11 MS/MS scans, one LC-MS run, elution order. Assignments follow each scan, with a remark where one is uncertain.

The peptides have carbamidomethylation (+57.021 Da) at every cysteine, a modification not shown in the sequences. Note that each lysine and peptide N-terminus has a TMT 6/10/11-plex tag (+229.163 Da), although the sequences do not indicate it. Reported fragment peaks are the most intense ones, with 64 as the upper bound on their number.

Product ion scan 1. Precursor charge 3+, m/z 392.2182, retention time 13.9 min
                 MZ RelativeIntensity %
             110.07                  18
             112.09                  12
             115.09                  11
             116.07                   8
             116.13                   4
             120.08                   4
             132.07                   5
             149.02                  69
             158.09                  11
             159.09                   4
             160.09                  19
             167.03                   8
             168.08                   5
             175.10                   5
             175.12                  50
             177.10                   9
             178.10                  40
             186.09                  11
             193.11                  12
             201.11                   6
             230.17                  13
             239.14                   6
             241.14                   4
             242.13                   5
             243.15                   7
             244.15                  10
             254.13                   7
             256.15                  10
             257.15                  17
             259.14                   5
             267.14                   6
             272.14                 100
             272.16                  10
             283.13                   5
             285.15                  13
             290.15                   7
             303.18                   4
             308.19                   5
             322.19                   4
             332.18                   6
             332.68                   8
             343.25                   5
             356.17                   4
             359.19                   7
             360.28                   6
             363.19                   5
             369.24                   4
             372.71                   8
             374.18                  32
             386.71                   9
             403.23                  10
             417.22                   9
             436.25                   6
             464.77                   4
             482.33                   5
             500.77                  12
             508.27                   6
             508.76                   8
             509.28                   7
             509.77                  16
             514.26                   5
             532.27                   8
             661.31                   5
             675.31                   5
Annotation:
y_1 +R	175.12
y_2 +D	290.15
y_3 +L	403.23
y_4 +E	532.27
y_5 +E	661.31
b_3++ +RQE	322.19
b_4++ +E	386.71
b_6++ +LD	500.77
y_1-NH3	158.09
y_3-H2O++	193.11
y_4-H2O	514.26
imm. R-NH3	112.09
intact tag	230.17
Best match: RQEELDR
Certainty: medium
Competing matches: RQEEVER (very low)

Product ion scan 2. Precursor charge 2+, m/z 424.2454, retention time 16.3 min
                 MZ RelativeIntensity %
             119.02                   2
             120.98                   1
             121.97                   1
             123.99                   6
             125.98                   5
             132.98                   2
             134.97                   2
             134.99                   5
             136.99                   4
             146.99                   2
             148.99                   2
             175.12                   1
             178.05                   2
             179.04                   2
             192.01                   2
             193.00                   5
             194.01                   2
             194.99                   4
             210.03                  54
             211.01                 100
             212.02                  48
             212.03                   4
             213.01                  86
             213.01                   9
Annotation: -
Best match: not identified

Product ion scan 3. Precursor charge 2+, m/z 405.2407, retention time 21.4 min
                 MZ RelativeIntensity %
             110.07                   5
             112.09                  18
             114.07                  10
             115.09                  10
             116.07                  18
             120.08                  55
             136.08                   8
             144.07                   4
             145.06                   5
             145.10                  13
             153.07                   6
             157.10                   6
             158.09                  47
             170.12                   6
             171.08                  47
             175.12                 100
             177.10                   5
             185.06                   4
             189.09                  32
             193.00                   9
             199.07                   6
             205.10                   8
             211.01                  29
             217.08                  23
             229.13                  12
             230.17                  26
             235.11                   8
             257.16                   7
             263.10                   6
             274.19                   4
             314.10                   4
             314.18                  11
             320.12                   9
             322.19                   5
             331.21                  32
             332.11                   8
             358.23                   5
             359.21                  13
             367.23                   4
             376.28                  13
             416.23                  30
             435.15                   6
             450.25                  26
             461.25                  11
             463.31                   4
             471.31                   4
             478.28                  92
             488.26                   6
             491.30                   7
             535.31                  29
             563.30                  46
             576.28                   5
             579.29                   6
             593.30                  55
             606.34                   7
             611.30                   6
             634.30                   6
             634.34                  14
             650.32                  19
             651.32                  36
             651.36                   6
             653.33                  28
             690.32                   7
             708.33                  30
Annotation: -
Best match: unassigned

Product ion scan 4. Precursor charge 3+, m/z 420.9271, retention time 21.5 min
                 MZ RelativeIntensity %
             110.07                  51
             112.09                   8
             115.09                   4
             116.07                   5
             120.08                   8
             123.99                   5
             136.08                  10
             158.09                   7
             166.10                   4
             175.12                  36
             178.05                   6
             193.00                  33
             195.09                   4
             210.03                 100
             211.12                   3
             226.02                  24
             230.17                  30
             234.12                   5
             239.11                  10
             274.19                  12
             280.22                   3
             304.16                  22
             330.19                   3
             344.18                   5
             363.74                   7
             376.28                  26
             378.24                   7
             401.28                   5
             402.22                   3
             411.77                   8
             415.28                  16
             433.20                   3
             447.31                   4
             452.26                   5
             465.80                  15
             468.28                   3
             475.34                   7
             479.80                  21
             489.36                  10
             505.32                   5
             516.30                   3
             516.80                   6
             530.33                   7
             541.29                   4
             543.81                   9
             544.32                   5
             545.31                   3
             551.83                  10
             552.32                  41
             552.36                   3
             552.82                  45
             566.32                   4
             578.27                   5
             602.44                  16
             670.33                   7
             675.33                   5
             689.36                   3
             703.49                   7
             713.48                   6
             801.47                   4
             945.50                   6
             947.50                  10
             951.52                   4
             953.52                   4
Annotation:
y_1 +K	376.28
y_2 +V	475.34
b_4++	344.18
b_3-NH3	541.29
b_4-NH3	670.33
a_3	530.33
imm. R-NH3	112.09
intact tag	230.17
Best match: DRGEVVK
Certainty: low
Competing matches: n/a

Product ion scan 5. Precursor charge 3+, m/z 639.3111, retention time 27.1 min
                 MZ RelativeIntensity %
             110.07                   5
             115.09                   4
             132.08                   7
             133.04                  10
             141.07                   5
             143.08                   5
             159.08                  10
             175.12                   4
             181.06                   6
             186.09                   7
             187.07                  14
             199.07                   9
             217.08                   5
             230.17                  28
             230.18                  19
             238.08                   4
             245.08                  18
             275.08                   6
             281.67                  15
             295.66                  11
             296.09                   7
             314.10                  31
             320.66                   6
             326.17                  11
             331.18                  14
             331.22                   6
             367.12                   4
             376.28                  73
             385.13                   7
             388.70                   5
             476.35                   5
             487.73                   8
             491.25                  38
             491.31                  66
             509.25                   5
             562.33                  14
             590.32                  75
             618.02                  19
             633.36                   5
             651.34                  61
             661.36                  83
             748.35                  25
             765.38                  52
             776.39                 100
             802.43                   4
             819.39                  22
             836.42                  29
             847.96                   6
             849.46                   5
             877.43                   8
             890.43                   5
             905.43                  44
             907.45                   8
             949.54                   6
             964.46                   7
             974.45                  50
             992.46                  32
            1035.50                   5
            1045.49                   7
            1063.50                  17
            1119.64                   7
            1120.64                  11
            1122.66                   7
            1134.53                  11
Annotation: -
Best match: no confident match

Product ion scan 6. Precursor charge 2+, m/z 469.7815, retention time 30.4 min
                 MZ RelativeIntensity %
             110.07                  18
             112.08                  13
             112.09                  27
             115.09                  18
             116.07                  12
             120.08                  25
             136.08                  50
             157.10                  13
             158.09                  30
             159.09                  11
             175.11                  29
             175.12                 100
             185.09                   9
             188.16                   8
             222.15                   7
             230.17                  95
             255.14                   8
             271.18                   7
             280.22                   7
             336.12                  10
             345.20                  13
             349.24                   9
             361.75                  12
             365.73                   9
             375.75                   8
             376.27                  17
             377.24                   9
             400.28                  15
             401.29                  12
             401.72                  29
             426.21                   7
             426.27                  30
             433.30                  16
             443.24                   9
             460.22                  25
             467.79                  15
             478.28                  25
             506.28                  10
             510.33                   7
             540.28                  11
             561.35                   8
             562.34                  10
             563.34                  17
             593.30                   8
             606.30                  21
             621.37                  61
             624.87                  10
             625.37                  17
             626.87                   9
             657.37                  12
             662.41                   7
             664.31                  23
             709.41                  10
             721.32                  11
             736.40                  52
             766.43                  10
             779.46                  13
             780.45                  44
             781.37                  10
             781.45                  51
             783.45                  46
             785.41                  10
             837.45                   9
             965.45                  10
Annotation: -
Best match: unassigned

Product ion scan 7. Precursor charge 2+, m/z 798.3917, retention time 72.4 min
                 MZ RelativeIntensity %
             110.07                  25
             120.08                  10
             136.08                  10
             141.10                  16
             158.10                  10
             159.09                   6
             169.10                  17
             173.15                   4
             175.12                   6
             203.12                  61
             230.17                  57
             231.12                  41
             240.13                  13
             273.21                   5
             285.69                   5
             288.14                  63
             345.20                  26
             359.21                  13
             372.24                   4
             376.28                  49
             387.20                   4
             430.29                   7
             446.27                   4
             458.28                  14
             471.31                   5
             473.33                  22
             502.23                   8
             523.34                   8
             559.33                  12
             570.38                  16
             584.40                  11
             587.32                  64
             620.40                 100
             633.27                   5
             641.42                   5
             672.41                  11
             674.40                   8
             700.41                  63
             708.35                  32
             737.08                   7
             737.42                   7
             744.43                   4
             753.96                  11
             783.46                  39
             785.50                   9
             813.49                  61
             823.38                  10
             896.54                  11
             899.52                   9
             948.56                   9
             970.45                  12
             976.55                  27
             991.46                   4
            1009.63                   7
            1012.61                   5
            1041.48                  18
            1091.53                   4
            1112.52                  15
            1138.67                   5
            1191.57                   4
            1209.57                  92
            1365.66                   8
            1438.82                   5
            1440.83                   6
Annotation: -
Best match: unknown
Some peaks fit a peptide that may have been co-isolated: DLELLYPFK (2+), giving y_1 376.28, b_2 458.28, y_2 523.34, b_3 587.32, y_3 620.40, b_4 700.41, y_4 783.46, b_5 813.49, y_5 896.54, b_6 976.55, y_6 1009.63, y_7 1138.67

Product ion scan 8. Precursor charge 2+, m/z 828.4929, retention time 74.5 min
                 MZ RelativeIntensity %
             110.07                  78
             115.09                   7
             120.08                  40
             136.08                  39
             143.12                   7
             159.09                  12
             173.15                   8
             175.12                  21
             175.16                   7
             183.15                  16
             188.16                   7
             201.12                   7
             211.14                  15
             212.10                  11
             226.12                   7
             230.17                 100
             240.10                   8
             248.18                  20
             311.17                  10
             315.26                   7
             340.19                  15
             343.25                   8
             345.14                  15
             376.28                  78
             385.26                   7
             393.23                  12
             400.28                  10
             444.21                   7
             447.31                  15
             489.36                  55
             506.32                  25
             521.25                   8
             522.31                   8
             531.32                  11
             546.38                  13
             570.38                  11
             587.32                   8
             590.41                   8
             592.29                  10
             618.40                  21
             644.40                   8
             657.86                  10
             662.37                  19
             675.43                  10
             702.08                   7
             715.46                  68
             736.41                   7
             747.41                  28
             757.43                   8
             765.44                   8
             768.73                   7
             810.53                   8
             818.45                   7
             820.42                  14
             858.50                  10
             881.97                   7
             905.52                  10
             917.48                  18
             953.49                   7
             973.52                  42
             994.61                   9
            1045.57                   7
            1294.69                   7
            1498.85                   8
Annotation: -
Best match: unidentified

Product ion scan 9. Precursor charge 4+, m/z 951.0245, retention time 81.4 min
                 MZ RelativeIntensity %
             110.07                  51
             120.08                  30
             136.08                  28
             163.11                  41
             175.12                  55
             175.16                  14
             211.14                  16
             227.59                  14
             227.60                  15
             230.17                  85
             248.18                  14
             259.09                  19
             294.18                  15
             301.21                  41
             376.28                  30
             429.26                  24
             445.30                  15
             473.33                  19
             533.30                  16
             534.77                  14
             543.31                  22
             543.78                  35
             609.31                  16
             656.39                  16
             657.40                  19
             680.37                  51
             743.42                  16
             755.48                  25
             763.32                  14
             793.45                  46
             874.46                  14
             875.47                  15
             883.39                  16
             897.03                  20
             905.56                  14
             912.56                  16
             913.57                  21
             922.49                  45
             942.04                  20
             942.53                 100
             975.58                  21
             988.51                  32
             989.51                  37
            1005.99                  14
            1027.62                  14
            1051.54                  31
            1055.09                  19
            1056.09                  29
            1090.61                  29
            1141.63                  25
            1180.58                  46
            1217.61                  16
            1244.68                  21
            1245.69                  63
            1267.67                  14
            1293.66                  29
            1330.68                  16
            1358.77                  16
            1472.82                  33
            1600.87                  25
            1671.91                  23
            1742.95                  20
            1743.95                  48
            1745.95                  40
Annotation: -
Best match: not identified

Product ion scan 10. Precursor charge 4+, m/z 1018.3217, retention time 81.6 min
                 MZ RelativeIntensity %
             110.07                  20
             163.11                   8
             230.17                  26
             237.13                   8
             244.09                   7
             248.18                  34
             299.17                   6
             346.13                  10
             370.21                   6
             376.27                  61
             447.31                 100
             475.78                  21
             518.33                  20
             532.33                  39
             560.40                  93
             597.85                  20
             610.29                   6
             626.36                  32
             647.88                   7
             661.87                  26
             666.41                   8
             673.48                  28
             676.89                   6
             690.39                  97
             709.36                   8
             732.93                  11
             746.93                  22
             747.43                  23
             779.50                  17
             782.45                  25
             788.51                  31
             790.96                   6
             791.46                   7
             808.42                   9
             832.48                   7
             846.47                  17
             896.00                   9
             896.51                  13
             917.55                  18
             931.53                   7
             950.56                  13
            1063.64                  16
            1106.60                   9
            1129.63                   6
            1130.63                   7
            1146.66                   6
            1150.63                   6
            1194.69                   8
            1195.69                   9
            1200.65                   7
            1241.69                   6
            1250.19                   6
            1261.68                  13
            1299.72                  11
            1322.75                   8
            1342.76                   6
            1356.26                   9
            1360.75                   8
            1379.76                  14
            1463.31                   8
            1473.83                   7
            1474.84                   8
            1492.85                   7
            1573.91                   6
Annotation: -
Best match: none found

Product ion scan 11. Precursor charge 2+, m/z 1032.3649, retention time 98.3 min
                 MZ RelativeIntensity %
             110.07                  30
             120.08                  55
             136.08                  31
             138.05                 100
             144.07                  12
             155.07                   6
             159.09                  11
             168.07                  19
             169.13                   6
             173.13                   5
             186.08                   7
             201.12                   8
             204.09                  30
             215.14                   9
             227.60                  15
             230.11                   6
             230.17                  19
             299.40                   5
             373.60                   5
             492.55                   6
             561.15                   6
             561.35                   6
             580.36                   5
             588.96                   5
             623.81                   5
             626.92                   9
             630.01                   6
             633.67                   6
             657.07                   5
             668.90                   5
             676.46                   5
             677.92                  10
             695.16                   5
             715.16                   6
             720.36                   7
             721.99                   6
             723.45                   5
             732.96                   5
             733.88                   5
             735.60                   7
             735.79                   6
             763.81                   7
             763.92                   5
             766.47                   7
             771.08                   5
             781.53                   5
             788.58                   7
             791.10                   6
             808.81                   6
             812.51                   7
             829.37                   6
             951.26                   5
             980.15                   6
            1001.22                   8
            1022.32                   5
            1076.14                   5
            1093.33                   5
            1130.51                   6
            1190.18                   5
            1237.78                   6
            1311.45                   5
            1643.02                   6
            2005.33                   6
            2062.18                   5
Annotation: -
Best match: not identified

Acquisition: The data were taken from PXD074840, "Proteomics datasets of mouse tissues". Derived from Mus musculus. Proteins were subjected to digestion with trypsin. Instrument used: Orbitrap Exploris 240. Fragmentation used: HCD.